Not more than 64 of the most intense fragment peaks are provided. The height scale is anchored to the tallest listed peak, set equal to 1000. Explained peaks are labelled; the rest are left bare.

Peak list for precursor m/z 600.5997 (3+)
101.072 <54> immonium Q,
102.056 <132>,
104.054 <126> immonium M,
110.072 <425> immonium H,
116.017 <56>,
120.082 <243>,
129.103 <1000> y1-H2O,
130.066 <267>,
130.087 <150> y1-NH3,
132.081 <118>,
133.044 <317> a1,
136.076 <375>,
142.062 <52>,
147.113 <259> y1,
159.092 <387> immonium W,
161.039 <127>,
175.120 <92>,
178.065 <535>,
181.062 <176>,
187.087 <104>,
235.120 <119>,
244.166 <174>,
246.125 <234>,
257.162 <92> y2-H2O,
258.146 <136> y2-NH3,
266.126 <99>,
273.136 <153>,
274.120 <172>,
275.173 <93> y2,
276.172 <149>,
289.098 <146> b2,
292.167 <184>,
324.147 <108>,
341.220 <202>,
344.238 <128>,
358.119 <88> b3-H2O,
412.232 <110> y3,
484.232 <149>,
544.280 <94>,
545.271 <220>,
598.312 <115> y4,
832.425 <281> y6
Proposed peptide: C[Carbamidomethyl]QSWSSMTPHWHQK
Est. probability: 0.90
Modified residues: carbamidomethylation on C1; Molecular formula: C78H110N24O22S2; Theoretical neutral mass: 1798.7668 Da; Explained intensity: 46%; Protein match: Plasminogen (PLG, A0A9L0SQ87); Location: 465-478; Observed mass: 1798.777 Da; Residues whose order the peaks leave open: C1-Q2, S3-T8, P9-H10

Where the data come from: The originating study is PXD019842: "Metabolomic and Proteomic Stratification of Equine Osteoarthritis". The origin of the sample is Equus caballus. Experimental condition: material: synovial fluid; extract: ProteoMiner depleted. The proteins underwent trypsin digestion. Data were collected on Q Exactive.